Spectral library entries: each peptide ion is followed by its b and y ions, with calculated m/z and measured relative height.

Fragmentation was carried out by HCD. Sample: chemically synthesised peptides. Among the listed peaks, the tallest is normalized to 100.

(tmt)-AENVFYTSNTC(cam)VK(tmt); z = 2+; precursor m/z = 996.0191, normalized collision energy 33
301.207/37.0 "b1"
376.276/100.0 "y1"
430.250/58.0 "b2"
475.344/28.0 "y2"
544.293/87.0 "b3"
635.375/36.0 "y3"
643.361/95.0 "b4"
736.422/27.0 "y4"
790.430/74.0 "b5"
850.465/19.0 "y5"
937.497/41.0 "y6"
953.493/45.0 "b6"
1038.545/49.0 "y7"
1054.541/21.0 "b7"
1141.573/8.0 "b8"
1201.608/38.0 "y8"
1255.616/7.0 "b9"
1348.677/36.0 "y9"
1356.663/5.0 "b10"
1447.745/8.0 "y10"
1516.694/6.0 "b11"
1561.788/8.0 "y11"
1615.762/6.0 "b12"
1690.831/4.0 "y12"

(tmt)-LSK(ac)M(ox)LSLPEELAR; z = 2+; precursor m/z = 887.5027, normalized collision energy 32
175.119/59.0 "y1"
246.156/12.0 "y2"
343.254/100.0 "b1"
359.240/43.0 "y3"
430.286/37.0 "b2"
488.283/59.0 "y4"
600.392/44.0 "b3"
714.378/62.0 "y6"
747.427/25.0 "b4"
827.462/28.0 "y7"
914.494/59.0 "y8"
947.543/15.0 "b6"
1027.578/25.0 "y9"
1060.627/27.0 "b7"
1431.751/17.0 "y12"

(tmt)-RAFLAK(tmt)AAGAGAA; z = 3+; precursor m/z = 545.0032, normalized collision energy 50
161.092/78.0 "y2"
193.639/52.0 "b1(2+)"
229.158/18.0 "b2(2+)"
302.692/23.0 "b3(2+)"
359.234/14.0 "b4(2+)"
386.271/80.0 "b1"
394.753/15.0 "b5(2+)"
457.308/29.0 "b2"
573.382/88.0 "b6(2+)"
604.377/23.0 "b3"
608.900/66.0 "b7(2+)"
644.419/43.0 "b8(2+)"
672.929/95.0 "b9(2+)"
717.461/32.0 "b4"
772.477/29.0 "b12(2+)"
788.498/100.0 "b5"

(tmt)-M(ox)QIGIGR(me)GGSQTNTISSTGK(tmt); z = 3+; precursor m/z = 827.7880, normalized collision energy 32
376.276/11.0 "y1"
377.206/14.0 "b1"
433.297/32.0 "y2"
505.264/7.0 "b2"
508.300/5.0 "b7(2+)"
534.345/24.0 "y3"
618.348/13.0 "b3"
621.377/34.0 "y4"
672.866/4.0 "b11(2+)"
675.370/7.0 "b4"
708.409/100.0 "y5"
723.390/5.0 "b12(2+)"
780.412/9.0 "b13(2+)"
788.454/37.0 "b5"
818.944/6.0 "y14(2+)"
821.493/26.0 "y6"
830.936/15.0 "b14(2+)"
847.455/15.0 "y15(2+)"
887.478/12.0 "b15(2+)"
903.997/6.0 "y16(2+)"
922.541/12.0 "y7"
932.508/23.0 "y17(2+)"
989.050/13.0 "y18(2+)"
1036.584/10.0 "y8"
1053.079/9.0 "y19(2+)"
1137.631/6.0 "y9"

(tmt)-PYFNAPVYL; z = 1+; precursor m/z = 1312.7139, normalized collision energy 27
295.165/3.0 "y2"
490.286/10.0 "b2"
491.286/4.0 "y4"
637.355/18.0 "b3"
751.398/40.0 "b4"
822.435/100.0 "b5"
823.435/2.0 "y7"
919.488/5.0 "b6"
1018.556/26.0 "b7"
1181.619/24.0 "b8"

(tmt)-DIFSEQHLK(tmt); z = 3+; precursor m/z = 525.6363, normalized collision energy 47
313.713/11.0 "y3(2+)"
345.197/99.0 "b1"
376.276/100.0 "y1"
458.281/76.0 "b2"
489.360/80.0 "y2"
605.350/44.0 "b3"
626.419/10.0 "y3"
692.382/28.0 "b4"
821.424/18.0 "b5"
949.483/7.0 "b6"

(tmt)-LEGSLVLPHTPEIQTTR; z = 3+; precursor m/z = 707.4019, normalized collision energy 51
175.119/19.0 "y1"
276.167/6.0 "y2"
343.254/28.0 "b1"
377.214/4.0 "y3"
472.297/25.0 "b2"
505.273/3.0 "y4"
529.318/30.0 "b3"
588.353/45.0 "b9(2+)"
616.350/100.0 "b4"
618.357/12.0 "y5"
729.434/45.0 "b5"
747.400/2.0 "y6"
828.503/15.0 "b6"
844.452/11.0 "y7"
941.587/2.0 "b7"
945.500/2.0 "y8"

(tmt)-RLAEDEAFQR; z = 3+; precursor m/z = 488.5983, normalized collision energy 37
175.119/67.0 "y1"
193.639/11.0 "b1(2+)"
250.181/2.0 "b2(2+)"
285.700/3.0 "b3(2+)"
303.178/12.0 "y2"
350.221/14.0 "b4(2+)"
386.271/4.0 "b1"
407.735/100.0 "b5(2+)"
450.246/35.0 "y3"
472.256/74.0 "b6(2+)"
507.775/49.0 "b7(2+)"
521.283/51.0 "y4"
581.309/17.0 "b8(2+)"
645.338/14.0 "b9(2+)"
650.326/53.0 "y5"
699.435/4.0 "b4"
765.353/30.0 "y6"
814.462/14.0 "b5"
894.395/12.0 "y7"
943.505/18.0 "b6"
965.432/14.0 "y8"
1014.542/22.0 "b7"
1078.516/8.0 "y9"
1161.610/5.0 "b8"

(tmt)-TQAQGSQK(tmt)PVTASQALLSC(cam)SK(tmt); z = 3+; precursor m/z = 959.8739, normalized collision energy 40
331.218/43.0 "b1"
376.276/51.0 "y1"
459.276/53.0 "b2"
463.308/47.0 "y2"
530.314/41.0 "b3"
623.338/49.0 "y3"
644.375/79.0 "b8(2+)"
658.372/37.0 "b4"
692.901/9.0 "b9(2+)"
710.370/100.0 "y4"
715.394/19.0 "b5"
742.435/32.0 "b10(2+)"
792.959/23.0 "b11(2+)"
802.426/22.0 "b6"
823.455/63.0 "y5"
828.478/21.0 "b12(2+)"
871.994/21.0 "b13(2+)"
930.484/37.0 "b7"
936.023/25.0 "b14(2+)"
936.539/69.0 "y6"
971.542/34.0 "b15(2+)"
1007.576/28.0 "y7"
1028.084/12.0 "b16(2+)"
1135.634/11.0 "y8"
1222.666/24.0 "y9"
1287.742/15.0 "b8"
1293.703/14.0 "y10"
1384.795/4.0 "b9"
1394.751/13.0 "y11"
1483.863/4.0 "b10"
1590.872/17.0 "y13"

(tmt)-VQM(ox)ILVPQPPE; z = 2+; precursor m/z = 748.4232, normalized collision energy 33
245.113/25.0 "y2"
329.239/1.0 "b1"
342.166/100.0 "y3"
457.297/2.0 "b2"
567.277/3.0 "y5"
604.333/4.0 "b3"
717.417/8.0 "b4"
830.501/19.0 "b5"
929.569/33.0 "b6"
1154.681/12.0 "b8"

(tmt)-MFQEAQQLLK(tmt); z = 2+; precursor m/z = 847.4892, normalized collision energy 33
361.211/65.0 "b1"
376.276/100.0 "y1"
489.360/52.0 "y2"
508.279/36.0 "b2"
602.444/31.0 "y3"
636.338/36.0 "b3"
730.502/26.0 "y4"
765.380/48.0 "b4"
836.417/35.0 "b5"
858.561/25.0 "y5"
929.598/31.0 "y6"
964.476/24.0 "b6"
1058.641/19.0 "y7"
1092.535/27.0 "b7"
1186.699/12.0 "y8"
1205.619/24.0 "b8"
1318.703/18.0 "b9"
1333.768/18.0 "y9"

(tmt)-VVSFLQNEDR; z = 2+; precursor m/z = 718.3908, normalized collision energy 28
175.119/100.0 "y1"
290.146/57.0 "y2"
329.239/79.0 "b1"
428.307/41.0 "b2"
515.339/12.0 "b3"
533.231/3.0 "y4"
661.290/7.0 "y5"
662.407/22.0 "b4"
774.374/11.0 "y6"
775.492/30.0 "b5"
903.550/19.0 "b6"
921.442/7.0 "y7"
1008.474/33.0 "y8"
1017.593/5.0 "b7"
1107.543/54.0 "y9"
1146.636/29.0 "b8"
1261.663/53.0 "b9"

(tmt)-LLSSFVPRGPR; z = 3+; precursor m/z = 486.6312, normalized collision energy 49
175.119/39.5 "y1"
272.172/13.6 "y2"
291.677/17.3 "y5(2+)"
329.193/40.7 "y3"
341.211/3.7 "y6(2+)"
343.254/88.9 "b1"
414.746/4.9 "y7(2+)"
456.338/59.3 "b2"
458.262/6.2 "y8(2+)"
501.778/11.1 "y9(2+)"
543.370/77.8 "b3"
558.320/17.3 "y10(2+)"
582.347/21.0 "y5"
630.402/100.0 "b4"
681.415/2.5 "y6"
777.471/16.1 "b5"
828.484/4.9 "y7"
876.539/3.7 "b6"
915.516/3.7 "y8"
1002.548/8.6 "y9"

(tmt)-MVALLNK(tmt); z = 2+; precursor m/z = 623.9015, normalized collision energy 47
361.211/100.0 "b1"
376.276/26.0 "y1"
460.279/64.0 "b2"
490.319/25.0 "y2"
531.316/81.0 "b3"
603.403/15.0 "y3"
644.400/27.0 "b4"
716.487/6.0 "y4"
757.484/5.0 "b5"
787.524/6.0 "y5"
871.527/1.0 "b6"
886.592/3.0 "y6"